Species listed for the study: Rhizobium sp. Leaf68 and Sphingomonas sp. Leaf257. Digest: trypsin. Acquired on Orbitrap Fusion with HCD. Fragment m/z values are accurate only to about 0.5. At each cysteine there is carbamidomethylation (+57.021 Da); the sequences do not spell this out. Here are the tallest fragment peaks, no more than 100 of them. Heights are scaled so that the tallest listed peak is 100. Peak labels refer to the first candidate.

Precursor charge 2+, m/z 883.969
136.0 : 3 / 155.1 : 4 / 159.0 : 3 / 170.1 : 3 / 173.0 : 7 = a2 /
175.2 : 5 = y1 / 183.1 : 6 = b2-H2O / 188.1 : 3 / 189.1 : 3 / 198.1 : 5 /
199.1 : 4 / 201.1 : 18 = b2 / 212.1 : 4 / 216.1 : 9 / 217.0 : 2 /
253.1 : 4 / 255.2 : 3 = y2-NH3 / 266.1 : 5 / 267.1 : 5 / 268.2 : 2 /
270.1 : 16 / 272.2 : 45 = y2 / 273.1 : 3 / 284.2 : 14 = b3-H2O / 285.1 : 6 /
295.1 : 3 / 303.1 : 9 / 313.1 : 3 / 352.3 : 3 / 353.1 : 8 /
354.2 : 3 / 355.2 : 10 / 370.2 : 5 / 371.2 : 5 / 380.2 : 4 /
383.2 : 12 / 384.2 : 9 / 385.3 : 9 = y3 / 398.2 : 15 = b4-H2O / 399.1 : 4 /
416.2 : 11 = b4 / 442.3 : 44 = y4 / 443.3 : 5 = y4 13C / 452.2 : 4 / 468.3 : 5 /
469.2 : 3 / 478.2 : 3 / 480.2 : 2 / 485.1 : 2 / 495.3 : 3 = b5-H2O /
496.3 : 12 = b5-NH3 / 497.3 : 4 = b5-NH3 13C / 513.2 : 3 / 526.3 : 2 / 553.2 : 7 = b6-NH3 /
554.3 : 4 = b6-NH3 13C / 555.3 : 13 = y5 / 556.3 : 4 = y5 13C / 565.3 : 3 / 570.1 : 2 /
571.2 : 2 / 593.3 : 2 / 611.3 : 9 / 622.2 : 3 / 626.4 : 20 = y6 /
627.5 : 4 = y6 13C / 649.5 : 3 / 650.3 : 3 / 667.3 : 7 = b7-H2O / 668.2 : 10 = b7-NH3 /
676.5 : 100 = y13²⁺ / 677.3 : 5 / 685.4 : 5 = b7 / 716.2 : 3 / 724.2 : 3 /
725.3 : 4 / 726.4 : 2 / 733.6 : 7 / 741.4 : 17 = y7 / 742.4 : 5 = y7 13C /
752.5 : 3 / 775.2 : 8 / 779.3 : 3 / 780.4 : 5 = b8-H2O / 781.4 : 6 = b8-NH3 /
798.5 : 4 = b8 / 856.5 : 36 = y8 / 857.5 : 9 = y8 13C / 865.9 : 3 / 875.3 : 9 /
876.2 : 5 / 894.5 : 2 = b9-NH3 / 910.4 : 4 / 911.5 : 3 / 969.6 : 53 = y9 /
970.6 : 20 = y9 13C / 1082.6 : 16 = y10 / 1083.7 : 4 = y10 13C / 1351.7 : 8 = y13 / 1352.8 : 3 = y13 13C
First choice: ISTNPGDILDDAIGLPR (secure)
Mods: none | Molecular formula: C76H127N21O27 | Calculated mass: 1765.9210 Da | Intensity explained: 68% | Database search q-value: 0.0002 | Neutral mass: 1765.923 Da